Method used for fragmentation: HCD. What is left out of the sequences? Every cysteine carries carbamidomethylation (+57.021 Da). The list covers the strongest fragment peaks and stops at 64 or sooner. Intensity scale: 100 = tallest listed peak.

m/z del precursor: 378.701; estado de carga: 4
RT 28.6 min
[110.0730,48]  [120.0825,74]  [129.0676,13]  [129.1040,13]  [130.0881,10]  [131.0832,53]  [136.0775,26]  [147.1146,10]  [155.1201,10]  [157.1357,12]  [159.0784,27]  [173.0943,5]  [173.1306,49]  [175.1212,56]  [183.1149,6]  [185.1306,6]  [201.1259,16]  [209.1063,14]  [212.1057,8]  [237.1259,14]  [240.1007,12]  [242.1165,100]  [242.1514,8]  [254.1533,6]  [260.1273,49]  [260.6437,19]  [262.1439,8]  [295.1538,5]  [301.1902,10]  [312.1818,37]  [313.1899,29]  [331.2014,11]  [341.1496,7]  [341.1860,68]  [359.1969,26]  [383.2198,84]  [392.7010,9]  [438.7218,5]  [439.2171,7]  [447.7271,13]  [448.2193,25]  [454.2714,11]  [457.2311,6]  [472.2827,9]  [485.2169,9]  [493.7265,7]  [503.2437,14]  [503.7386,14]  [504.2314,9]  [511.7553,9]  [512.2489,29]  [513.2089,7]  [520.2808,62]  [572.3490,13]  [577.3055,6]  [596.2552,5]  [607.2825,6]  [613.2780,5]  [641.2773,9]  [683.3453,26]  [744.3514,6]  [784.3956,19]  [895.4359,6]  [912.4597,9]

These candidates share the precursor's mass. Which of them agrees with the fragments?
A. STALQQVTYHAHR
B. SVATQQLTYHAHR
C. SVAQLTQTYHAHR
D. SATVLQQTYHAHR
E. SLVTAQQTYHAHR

The answer is SATVLQQTYHAHR, option D. Matches among the b and y ions: 10 for A, 10 for B, 9 for C, 14 for D and 11 for E.

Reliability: 99%
Ions assigned: 242.1165 is b3-H2O; 383.2198 is y3; 341.1860 is b4-H2O; 520.2808 is y4; 175.1212 is y1; 131.0832 is a2; 260.1273 is b3; 173.1306 is TV-CO internal; 110.0730 is immonium H; 312.1818 is y2; 512.2489 is y8-NH3^2; 159.0784 is b2; 359.1969 is b4; 683.3453 is y5; 136.0775 is immonium Y; 448.2193 is y7-NH3^2; 784.3956 is y6; 260.6437 is y4^2; 201.1259 is TV internal; 209.1063 is HA internal; 447.7271 is y7-H2O^2; 331.2014 is a4; 454.2714 is b5-H2O; 392.7010 is y6^2; 912.4597 is y7; 511.7553 is y8-H2O^2; 472.2827 is b5; 242.1514 is LQ internal; 895.4359 is y7-NH3; 183.1149 is TV-H2O internal; 577.3055 is y9^2; 173.0943 is AT internal; 295.1538 is y2-NH3